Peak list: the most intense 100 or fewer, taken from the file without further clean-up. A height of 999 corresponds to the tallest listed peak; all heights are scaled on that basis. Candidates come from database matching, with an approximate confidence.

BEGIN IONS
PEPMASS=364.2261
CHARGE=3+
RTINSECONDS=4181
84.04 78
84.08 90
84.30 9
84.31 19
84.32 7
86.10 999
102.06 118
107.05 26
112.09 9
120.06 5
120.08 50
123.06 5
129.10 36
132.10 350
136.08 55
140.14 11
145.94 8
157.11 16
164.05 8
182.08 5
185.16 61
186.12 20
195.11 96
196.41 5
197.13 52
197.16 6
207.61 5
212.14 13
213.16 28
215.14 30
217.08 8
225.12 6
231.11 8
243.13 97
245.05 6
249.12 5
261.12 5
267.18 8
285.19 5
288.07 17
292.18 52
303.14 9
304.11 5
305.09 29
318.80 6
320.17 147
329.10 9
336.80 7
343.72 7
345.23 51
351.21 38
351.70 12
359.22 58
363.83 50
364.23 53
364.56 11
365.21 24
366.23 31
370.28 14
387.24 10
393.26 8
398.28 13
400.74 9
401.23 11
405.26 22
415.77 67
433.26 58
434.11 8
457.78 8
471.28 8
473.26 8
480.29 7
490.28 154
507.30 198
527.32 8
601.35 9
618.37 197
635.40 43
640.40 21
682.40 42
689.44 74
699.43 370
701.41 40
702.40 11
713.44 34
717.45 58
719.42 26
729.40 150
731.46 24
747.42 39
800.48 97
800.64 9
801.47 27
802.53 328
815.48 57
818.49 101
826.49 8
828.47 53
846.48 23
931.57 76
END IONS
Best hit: RYLGKVLEL (99%)
Calculated monoisotopic mass: 1089.6546 Da | Matched intensity: 60% | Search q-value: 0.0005 | Taxon: Homo sapiens
Peak assignments: 84.04: imm E-H2O; 84.08: imm K-NH3; 86.10: imm L/I; 102.06: imm E; 112.09: imm R-NH3; 132.10: y1; 136.08: imm Y; 185.16: internal VL-CO; 186.12: internal GK; 213.16: internal VL; 243.13: y2-H2O; 285.19: internal GKV; 292.18: a2; 303.14: b2-NH3; 320.17: b2; 359.22: b6^2; 364.23: parent^3; 364.56: parent^3+i; 398.28: internal LGKV; 405.26: a3; 415.77: b7^2; 433.26: b3; 471.28: b8-H2O^2; 480.29: b8^2; 490.28: b4; 601.35: b5-NH3; 618.37: b5; 640.40: y6-H2O; 689.44: a6; 699.43: b6-H2O; 717.45: b6

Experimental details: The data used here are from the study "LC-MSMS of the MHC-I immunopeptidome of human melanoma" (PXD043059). Derived from Homo sapiens. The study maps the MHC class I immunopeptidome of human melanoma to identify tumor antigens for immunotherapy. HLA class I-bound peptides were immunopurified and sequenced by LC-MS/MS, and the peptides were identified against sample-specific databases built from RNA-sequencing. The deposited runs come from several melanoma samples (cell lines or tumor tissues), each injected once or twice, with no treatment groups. Experimental condition: extract: MHC class I immunoprecipitated peptides. Was there a digestion step? No, the peptides were measured without protease treatment. Acquired on orbitrap.